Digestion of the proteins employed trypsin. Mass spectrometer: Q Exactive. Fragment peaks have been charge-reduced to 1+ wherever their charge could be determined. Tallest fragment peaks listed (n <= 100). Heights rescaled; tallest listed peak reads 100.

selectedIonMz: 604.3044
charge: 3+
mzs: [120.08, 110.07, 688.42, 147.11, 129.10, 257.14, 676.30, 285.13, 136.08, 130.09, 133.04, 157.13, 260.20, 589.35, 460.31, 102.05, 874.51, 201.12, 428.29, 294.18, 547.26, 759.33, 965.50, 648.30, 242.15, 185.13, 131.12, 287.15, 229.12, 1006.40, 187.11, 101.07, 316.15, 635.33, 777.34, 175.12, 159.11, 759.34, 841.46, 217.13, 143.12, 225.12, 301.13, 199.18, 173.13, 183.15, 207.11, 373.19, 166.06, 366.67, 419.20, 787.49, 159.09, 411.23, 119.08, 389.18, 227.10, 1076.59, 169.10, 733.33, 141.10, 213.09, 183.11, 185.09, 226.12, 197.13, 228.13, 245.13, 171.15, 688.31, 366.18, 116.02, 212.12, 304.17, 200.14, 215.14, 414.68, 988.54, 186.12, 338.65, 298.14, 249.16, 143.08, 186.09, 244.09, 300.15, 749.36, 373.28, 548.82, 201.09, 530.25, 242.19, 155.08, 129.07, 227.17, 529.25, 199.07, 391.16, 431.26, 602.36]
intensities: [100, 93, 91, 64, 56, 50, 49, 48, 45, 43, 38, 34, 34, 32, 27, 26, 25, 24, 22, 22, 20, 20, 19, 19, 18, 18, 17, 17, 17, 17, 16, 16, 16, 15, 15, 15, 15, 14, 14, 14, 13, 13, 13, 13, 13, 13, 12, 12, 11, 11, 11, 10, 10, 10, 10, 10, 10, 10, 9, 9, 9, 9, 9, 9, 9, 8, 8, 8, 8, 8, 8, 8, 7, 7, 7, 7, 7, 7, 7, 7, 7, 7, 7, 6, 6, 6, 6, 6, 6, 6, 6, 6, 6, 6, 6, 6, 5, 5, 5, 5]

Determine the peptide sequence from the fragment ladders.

The 3+ precursor ion, m/z 604.3044, has neutral mass 1809.891 Da.

y fragments, read from the C-terminus, starting with one water and one proton (19.018):
y1 147.11: +128.09 = K
y2 260.20: +113.09 = L/I
y3 373.28: +113.08 = L/I
y4 460.31: +87.03 = S
y5 589.35: +129.04 = E
y6 688.42: +99.07 = V
y7 787.49: +99.07 = V
y8 874.51: +87.02 = S
Going from the last y ion to the whole peptide (MH+): 936.39 = a gap that this step does not resolve

b ions read from the N-terminal end; the starting point is a proton (1.007):
b2 304.17: +303.16 = a gap that could be F + R
b3 419.20: +115.03 = D
b4 547.26: +128.06 = Q
b5 676.30: +129.04 = E
b6 777.34: +101.04 = T

Across the two ladders, b 777.34 to the complement of y 874.51: 160.06 = C(+57.02)

Reading, N- to C-terminus: <303.16>DQETC[+57.0215]SVVESLLK (unresolved stretches are given as masses). Mass does not tell L from I, so L stands for either.

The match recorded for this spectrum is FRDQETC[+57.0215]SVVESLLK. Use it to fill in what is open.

FR weighs 303.170, for the gap of 303.16.
Whole peptide: calculated 1809.893 Da, measured 1809.891.

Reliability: 99%
Assigned peaks:
- 120.08: imm(F)
- 688.42: y6
- 147.11: y1
- 129.10: y1-H2O
- 676.30: b5
- 130.09: y1-NH3
- 133.04: imm(C(cam))
- 260.20: y2
- 589.35: y5
- 460.31: y4
- 102.05: imm(E)
- 874.51: y8
- 547.26: b4
- 648.30: a5
- 287.15: b2-NH3
- 1006.40: b8-H2O
- 101.07: imm(Q)
- 316.15: int VES
- 777.34: b6
- 759.34: b6-H2O
- 419.20: b3
- 787.49: y7
- 389.18: b6 2+
- 304.17: b2
- 338.65: b5 2+
- 298.14: int VES-H2O
- 373.28: y3
- 242.19: y2-H2O
- 529.25: b4-H2O